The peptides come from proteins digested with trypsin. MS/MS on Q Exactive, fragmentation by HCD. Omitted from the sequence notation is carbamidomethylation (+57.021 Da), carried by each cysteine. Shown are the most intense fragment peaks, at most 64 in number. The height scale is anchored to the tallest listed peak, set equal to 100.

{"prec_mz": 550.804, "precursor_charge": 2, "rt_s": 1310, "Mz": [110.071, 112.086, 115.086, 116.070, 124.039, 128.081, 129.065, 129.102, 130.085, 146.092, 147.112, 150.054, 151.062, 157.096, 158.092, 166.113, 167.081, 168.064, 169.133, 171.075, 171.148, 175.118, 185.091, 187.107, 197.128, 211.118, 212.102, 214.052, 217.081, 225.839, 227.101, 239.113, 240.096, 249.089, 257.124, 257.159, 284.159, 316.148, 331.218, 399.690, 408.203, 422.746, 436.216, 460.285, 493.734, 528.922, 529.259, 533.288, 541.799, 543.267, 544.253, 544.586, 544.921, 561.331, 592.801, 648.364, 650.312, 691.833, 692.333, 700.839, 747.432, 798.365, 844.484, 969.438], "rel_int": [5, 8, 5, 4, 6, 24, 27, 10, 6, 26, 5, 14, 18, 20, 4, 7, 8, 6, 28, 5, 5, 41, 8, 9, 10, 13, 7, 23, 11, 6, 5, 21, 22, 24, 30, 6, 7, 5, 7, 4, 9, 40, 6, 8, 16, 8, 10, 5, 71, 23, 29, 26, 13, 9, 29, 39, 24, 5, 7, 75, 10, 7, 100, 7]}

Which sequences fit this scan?
QQPVSTSVVR
Estimated probability: 0.99

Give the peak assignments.
m/z 112.09: imm R-NH3
m/z 158.09: y1-NH3+
m/z 175.12: y1+
m/z 239.11: b2-H2O+
m/z 240.10: b2-NH3+
m/z 257.12: b2+
m/z 257.16: y2-NH3+
m/z 284.16: int. PVS
m/z 422.75: y8++
m/z 436.22: b4-NH3+
m/z 460.29: y4+
m/z 541.80: precursor-H2O++
m/z 561.33: y5+
m/z 648.36: y6+
m/z 747.43: y7+
m/z 844.48: y8+

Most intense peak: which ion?
m/z 844.484 corresponds to y8+, i.e. the last 8 residues (PVSTSVVR), charge 1+.

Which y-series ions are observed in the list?
y1, y4, y5, y6, y7 and y8.